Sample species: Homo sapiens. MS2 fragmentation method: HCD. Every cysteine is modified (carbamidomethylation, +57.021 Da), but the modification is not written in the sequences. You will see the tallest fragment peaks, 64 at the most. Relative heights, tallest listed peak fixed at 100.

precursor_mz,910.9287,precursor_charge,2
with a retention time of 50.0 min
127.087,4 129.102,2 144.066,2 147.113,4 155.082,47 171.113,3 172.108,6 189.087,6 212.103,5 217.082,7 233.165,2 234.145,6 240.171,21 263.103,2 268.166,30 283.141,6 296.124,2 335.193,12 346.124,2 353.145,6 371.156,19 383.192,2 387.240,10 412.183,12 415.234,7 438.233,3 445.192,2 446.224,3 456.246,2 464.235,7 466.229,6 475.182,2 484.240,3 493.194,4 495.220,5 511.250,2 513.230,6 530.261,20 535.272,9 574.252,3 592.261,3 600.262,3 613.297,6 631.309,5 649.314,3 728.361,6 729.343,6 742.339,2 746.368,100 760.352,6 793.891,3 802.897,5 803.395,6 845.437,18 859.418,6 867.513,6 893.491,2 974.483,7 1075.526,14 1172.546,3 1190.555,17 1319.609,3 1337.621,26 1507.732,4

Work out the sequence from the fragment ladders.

A neutral mass of 1819.843 Da follows from the precursor at m/z 910.9287 with charge 2+.

We read the y series from the C-terminus, starting from water plus a proton (19.018):
y1 147.113: +128.095 = K
y2 234.145: +87.032 = S
y3 335.193: +101.048 = T
y4 464.235: +129.042 = E
y5 535.272: +71.037 = A
y6 649.314: +114.042 = N
y7 746.368: +97.054 = P
y8 845.437: +99.069 = V
y9 974.483: +129.046 = E
y10 1075.526: +101.043 = T
y11 1190.555: +115.029 = D
y12 1337.621: +147.066 = F
y14 1507.732: +170.111 = a mass that would fit A + V, or G + L/I
Subtract the last y ion from the whole peptide (MH+): 313.12 = residues not identified by this step

b ions read from the N-terminal end; the starting point is a proton (1.007):
b2 217.082: +216.075 = a mass that would fit D + T, or E + S
b4 371.156: +154.074 = a mass that would fit G + P
b5 484.240: +113.084 = L/I
b6 631.309: +147.069 = F
b ion 1172.546: +541.237 = residues not identified by this step

Across the two ladders, b 217.082 to the complement of y 1507.732: 97.04 = P
Across the two ladders, b 371.156 to the complement of y 1507.732: 57.03 = G

Sequence with mass gaps: [gap 216.075]PGLFDTEVPNAETSK. Read L as L or I.

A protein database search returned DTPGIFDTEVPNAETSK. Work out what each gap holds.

The gap of 216.075 is DT, calculated 216.075.
Calculated mass 1819.848 Da; observed 1819.843 Da.

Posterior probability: 0.99
Assignments: 147.113 [y1], 234.145 [y2], 335.193 [y3], 464.235 [y4], 535.272 [y5], 649.314 [y6], 746.368 [y7], 845.437 [y8], 974.483 [y9], 1075.526 [y10], 1190.555 [y11], 1337.621 [y12], 1507.732 [y14], 802.897 [y15^2], 217.082 [b2], 371.156 [b4], 484.240 [b5], 631.309 [b6], 1172.546 [b11], 129.102 [y1-18], 446.224 [y4-18], 728.361 [y7-18], 729.343 [y7-17], 1319.609 [y12-18], 793.891 [y15-18^2], 296.124 [b3-18], 353.145 [b4-18], 466.229 [b5-18], 613.297 [b6-18], 189.087 [a2], 456.246 [a5], 127.087 [int(PG-28)], 155.082 [int(PG)], 171.113 [int(GI)], 212.103 [int(PN)], 263.103 [int(FD)], 268.166 [int(PGI)], 283.141 [int(PNA)], 346.124 [int(DTE)], 412.183 [int(PNAE)], 415.234 [int(PGIF)], 445.192 [int(DTEV)], 493.194 [int(FDTE)], 513.230 [int(PNAET)], 530.261 [int(PGIFD)], 600.262 [int(PNAETS)], 803.395 [y15^2 isotope]